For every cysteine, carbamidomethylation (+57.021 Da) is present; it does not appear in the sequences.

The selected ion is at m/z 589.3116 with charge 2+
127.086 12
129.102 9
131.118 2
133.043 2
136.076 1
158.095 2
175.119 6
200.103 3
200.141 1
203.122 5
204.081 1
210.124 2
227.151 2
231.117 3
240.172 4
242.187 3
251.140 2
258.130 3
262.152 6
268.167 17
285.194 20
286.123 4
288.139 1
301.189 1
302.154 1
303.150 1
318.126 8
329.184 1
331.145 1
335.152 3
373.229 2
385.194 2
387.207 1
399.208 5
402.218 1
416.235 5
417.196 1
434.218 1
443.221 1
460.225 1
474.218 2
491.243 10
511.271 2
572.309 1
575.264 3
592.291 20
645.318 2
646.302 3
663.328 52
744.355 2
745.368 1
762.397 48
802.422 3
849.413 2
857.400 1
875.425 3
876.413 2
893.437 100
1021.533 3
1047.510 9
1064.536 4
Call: IK(+43.01)MVATGVCR
Confidence: 85%
Also possible: (+43.01)-IKMVATGVCR (5%)
The doubt is over which residue is modified.
Modified residues: carbamylation on K2
Elemental formula: C48H88N16O14S2
Calculated monoisotopic mass: 1176.6107 Da
Precursor error: -1.8 ppm
Share of listed intensity explained: 81%
Backbone bonds with an ion: 9 of 9
Protein: Alcohol dehydrogenase 1 (Adh1, P00329)
Organism: Mus musculus
Measured neutral mass: 1176.609 Da
Order taken from the database: none
Peak annotations for the leading candidate:
893.437 → y8
663.328 → y6
762.397 → y7
592.291 → y5
285.194 → b2
268.167 → b2-NH3
491.243 → y4
1047.510 → y9-NH3
318.126 → y2-NH3
175.119 → y1
416.235 → b3
399.208 → b3-NH3
203.122 → MV-CO internal
1064.536 → y9
231.117 → MV internal
575.264 → y5-NH3
875.425 → y8-H2O
646.302 → y6-NH3
335.152 → y2
645.318 → y6-H2O
474.218 → y4-NH3
876.413 → y8-NH3
158.095 → y1-NH3
133.043 → imm C(cam)
302.154 → MVA internal
402.218 → K(+43.01)MV internal
434.218 → y3
745.368 → y7-NH3
303.150 → K(+43.01)M internal
329.184 → VATG internal
417.196 → y3-NH3
288.139 → y5-NH3(2+)

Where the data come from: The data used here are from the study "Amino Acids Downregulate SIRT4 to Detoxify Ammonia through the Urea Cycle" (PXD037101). Species of origin: Mus musculus. Sample details: material: liver; extract: carbamyl-lysine peptide immunoenrichment. Proteolysis was carried out with trypsin. The measurements used Orbitrap Fusion Lumos as the mass spectrometer and HCD for fragmentation.